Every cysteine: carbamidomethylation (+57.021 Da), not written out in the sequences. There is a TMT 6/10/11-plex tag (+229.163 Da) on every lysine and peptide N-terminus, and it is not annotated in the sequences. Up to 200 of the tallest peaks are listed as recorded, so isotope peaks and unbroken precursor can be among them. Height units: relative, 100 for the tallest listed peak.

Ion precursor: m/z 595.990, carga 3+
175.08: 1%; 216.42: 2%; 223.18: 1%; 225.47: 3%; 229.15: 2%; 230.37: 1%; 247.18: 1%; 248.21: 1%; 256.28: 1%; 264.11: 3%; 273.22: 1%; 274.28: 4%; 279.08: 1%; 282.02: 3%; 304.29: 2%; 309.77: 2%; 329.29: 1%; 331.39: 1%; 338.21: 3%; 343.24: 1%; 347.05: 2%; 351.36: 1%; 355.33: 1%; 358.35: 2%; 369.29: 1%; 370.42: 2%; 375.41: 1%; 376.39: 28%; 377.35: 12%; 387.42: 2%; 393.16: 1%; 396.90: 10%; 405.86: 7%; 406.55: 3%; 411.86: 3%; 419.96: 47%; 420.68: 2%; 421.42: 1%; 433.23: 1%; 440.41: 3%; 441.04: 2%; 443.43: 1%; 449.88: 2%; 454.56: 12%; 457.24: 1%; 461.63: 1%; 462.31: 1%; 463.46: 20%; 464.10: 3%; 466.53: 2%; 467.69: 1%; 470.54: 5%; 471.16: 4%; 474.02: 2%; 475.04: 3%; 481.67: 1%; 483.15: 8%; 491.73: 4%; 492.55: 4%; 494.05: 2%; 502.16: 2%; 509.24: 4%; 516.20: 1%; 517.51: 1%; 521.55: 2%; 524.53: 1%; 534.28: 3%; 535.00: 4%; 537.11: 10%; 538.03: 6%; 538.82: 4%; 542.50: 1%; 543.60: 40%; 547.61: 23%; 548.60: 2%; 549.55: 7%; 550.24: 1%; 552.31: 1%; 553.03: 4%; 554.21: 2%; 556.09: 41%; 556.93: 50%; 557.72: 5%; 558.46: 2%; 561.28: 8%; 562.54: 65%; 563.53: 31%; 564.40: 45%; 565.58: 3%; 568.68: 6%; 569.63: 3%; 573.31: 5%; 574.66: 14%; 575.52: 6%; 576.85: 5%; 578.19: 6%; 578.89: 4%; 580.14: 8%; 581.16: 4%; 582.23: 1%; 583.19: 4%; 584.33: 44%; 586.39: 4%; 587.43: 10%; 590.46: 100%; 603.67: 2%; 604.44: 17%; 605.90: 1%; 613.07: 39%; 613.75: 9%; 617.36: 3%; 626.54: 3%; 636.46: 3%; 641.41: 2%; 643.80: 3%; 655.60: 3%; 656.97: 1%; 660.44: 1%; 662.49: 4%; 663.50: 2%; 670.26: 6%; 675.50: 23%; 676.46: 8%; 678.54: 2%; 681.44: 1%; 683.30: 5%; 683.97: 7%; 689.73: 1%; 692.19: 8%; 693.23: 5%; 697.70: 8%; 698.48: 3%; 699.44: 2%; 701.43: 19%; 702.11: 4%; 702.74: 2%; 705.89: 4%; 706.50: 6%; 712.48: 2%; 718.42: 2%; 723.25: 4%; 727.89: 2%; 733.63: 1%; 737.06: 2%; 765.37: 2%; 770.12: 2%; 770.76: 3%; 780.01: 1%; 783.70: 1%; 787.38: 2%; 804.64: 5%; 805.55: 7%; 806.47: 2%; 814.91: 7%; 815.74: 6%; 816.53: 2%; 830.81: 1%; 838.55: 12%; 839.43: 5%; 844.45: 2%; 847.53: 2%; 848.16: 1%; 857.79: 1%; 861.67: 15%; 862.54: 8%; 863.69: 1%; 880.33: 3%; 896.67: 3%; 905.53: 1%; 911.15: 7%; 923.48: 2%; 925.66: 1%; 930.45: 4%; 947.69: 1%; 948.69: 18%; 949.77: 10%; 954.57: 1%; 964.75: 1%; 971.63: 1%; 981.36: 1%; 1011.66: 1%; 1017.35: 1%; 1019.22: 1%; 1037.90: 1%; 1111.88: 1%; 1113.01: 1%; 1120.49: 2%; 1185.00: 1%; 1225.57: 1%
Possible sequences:
#1 FDAIYRDGGEGK, probability 90%
PTMs: only the fixed ones
Molecular formula: C74[13C]8H126N18[15N]2O24
Monoisotopic mass: 1784.9463 Da
Share of listed intensity explained: 26%
Backbone bonds with an ion: 3 of 11
Organism: Mus musculus
Neutral mass: 1784.948 Da
Annotation: y1 (376.39) | y8++ or b7++ (556.09) | y3 (562.54) | y3 M+1 (563.53) | b8++ (584.33) | parent-H2O+++ (590.46)

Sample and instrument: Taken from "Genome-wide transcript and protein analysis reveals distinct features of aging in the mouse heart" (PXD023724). Organism of origin: Mus musculus. Conditions of this sample: strain: Diversity Outbred; material: heart; mixed in run: 10 mice of ages 6, 12 and 18 months, both sexes. The protein sample was treated with trypsin for digestion. Instrument: Orbitrap Fusion; fragmentation: CID. Fragment masses are of low resolution, good to about 0.5 m/z.